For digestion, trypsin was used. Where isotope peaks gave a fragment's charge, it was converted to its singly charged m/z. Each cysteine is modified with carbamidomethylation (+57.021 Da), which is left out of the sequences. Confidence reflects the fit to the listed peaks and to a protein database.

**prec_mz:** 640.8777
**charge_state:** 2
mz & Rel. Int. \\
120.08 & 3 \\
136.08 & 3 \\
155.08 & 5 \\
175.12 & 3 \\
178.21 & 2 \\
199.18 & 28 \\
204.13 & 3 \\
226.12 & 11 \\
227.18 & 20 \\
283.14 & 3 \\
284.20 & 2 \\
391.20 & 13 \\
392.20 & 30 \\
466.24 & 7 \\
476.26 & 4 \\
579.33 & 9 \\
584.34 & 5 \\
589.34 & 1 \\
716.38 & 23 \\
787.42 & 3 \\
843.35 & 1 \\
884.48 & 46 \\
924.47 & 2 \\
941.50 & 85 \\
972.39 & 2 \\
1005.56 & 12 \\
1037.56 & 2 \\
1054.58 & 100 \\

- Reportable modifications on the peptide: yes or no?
  The answer is no.

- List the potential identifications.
  1) LILGPAHLYQR [99%]

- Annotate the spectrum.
  m/z 136.08: Imm-Y
m/z 155.08: GP internal
m/z 175.12: y1
m/z 199.18: a2
m/z 226.12: GPA internal
m/z 227.18: b2
m/z 284.20: ILG internal
m/z 466.24: y3
m/z 579.33: y4
m/z 584.34: y10^2
m/z 716.38: y5
m/z 787.42: y6
m/z 884.48: y7
m/z 924.47: y8-17
m/z 941.50: y8
m/z 1037.56: y9-17
m/z 1054.58: y9

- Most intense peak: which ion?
  m/z 1054.58: y9, the last 9 residues (LGPAHLYQR), charge 1+.

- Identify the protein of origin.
  Heparan-alpha-glucosaminide N-acetyltransferase isoform X1 (LOC118277111, A0A9R0DS52, Spodoptera frugiperda), residues 385 to 395 (not unique: other genes encoding it, 3).